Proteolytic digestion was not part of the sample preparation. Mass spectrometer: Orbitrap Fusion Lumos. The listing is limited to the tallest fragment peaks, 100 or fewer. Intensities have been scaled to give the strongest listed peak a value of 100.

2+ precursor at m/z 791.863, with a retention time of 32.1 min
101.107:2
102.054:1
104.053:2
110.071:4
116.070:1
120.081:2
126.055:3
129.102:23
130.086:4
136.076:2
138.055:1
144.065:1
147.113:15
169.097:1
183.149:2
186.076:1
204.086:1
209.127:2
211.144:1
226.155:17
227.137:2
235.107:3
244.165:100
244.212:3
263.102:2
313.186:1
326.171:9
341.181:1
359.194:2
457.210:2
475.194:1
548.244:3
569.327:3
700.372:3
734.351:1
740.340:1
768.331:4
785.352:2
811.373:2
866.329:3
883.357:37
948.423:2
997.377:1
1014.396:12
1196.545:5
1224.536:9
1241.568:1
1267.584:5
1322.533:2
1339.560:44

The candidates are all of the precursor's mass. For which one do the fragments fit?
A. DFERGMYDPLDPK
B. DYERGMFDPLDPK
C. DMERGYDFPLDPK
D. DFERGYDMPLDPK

D; DFERGYDMPLDPK.

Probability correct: 99%
Assignments: {"imm. K": 101.107, "imm. E": 102.054, "imm. M": 104.053, "imm. F": 120.081, "y(1)-H2O": 129.102, "y(1)-NH3": 130.086, "imm. Y": 136.076, "y(1)": 147.113, "internal PL-CO": 183.149, "internal PL": 211.144, "y(2)-H2O": 226.155, "y(2)-NH3": 227.137, "a(2)": 235.107, "y(2)": 244.165, "b(2)": 263.102, "internal PLD": 326.171, "y(3)-H2O": 341.181, "y(3)": 359.194, "internal DMPL": 457.210, "b(4)": 548.244, "y(5)": 569.327, "y(6)": 700.372, "y(12)(2+)": 734.351, "a(6)": 740.340, "b(6)": 768.331, "b(7)-NH3": 866.329, "b(7)": 883.357, "b(8)-NH3": 997.377, "b(8)": 1014.396, "a(10)": 1196.545, "b(10)": 1224.536, "b(11)-NH3": 1322.533, "b(11)": 1339.560}